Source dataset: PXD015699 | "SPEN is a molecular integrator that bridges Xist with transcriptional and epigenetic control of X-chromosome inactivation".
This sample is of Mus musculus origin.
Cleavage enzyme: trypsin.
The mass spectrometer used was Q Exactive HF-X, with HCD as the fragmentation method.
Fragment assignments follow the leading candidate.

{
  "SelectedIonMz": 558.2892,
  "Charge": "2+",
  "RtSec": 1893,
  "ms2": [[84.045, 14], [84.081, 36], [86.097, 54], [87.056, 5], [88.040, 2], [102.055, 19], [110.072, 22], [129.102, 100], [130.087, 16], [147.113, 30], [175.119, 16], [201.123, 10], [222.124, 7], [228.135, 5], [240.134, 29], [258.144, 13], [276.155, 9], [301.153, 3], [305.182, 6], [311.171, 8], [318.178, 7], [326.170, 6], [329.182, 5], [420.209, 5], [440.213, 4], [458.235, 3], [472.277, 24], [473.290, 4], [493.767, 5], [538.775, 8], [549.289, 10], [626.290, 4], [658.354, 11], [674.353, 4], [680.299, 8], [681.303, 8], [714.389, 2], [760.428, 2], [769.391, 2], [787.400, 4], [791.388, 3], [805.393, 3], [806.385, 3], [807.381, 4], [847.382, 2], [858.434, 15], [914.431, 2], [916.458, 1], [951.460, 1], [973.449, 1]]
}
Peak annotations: 129.102 -> y1-18, 84.081 -> imm. K-17, 147.113 -> y1, 240.134 -> b2-18, 472.277 -> y4, 102.055 -> a1, 130.087 -> y1-17, 858.434 -> y7, 84.045 -> imm. E-18, 258.144 -> b2, 658.354 -> y5, 549.289 -> prec-18^2, 276.155 -> y2, 311.171 -> b3-18, 326.170 -> internal PVE, 329.182 -> b3, 493.767 -> y8^2, 440.213 -> b4-18, 626.290 -> b5-18, 787.400 -> y6, 769.391 -> y6-18, 951.460 -> b8-18
Likeliest peptide: EKAEWPVEK (firm)
Molecular formula: C51H78N12O16; Monoisotopic mass: 1114.5659 Da; Explained intensity: 65%; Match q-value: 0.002; Protein's organism: Mus musculus; Order not shown by the fragments: P6-V7